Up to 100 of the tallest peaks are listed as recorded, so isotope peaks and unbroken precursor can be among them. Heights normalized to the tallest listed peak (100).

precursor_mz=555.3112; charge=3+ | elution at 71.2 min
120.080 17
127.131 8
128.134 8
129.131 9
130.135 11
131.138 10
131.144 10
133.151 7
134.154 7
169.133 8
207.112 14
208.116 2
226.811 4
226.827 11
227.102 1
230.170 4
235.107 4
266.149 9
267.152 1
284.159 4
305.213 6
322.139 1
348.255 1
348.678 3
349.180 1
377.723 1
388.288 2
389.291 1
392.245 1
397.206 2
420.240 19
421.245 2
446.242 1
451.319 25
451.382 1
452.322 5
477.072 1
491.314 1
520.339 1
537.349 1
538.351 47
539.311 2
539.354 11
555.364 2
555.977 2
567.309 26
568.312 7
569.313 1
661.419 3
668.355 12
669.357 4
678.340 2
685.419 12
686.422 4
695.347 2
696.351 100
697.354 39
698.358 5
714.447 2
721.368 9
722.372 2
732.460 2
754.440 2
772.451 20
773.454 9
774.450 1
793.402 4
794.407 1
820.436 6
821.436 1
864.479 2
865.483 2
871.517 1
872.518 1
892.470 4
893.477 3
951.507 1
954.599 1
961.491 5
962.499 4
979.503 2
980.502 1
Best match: [TMTpro]-DFEPVSFSK[TMTpro]
Chance of being right: 99%
Monoisotopic mass: 1662.9114 Da | Error: +0.2 ppm | Intensity explained: 88% | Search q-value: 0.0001 | Organism: Bdellovibrio bacteriovorus | Neutral mass: 1662.912 Da | Order not shown by the fragments: none
Fragment assignments:
m/z 120.08: Imm-F
m/z 127.13: tag reporter
m/z 128.13: tag reporter
m/z 129.13: tag reporter
m/z 130.14: tag reporter
m/z 131.14: tag reporter
m/z 131.14: tag reporter
m/z 133.15: tag reporter
m/z 134.15: tag reporter
m/z 207.11: int SF-CO
m/z 208.12: int SF-CO isotope
m/z 227.10: int EP
m/z 235.11: int SF
m/z 266.15: int PVS-H2O
m/z 267.15: int PVS-H2O isotope
m/z 284.16: int PVS
m/z 305.21: intact tag
m/z 322.14: int SFS
m/z 377.72: y4-H2O(2+)
m/z 392.25: a1
m/z 420.24: b1
m/z 421.25: b1 isotope
m/z 451.32: y1
m/z 452.32: y1 isotope
m/z 520.34: y2-H2O
m/z 538.35: y2
m/z 539.31: a2
m/z 539.35: y2 isotope
m/z 567.31: b2
m/z 568.31: b2 isotope
m/z 569.31: b2 2nd isotope
m/z 668.36: a3
m/z 669.36: a3 isotope
m/z 678.34: b3-H2O
m/z 685.42: y3
m/z 686.42: y3 isotope
m/z 696.35: b3
m/z 697.35: b3 isotope
m/z 698.36: b3 2nd isotope
m/z 754.44: y4-H2O
m/z 772.45: y4
m/z 773.45: y4 isotope
m/z 774.45: y4 2nd isotope
m/z 793.40: b4
m/z 794.41: b4 isotope
m/z 864.48: a5
m/z 865.48: a5 isotope
m/z 871.52: y5
m/z 872.52: y5 isotope
m/z 892.47: b5
m/z 893.48: b5 isotope
m/z 951.51: a6
m/z 961.49: b6-H2O
m/z 962.50: b6-H2O isotope
m/z 979.50: b6
m/z 980.50: b6 isotope

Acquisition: Sample from Bdellovibrio bacteriovorus HD100. Sample details: strain: HD100 and K-12 MG1655; material: cell pellet; genotype: wild type; medium: Ca/HEPES buffer. Proteolysis: trypsin. The instrument in this experiment was Orbitrap Fusion Lumos.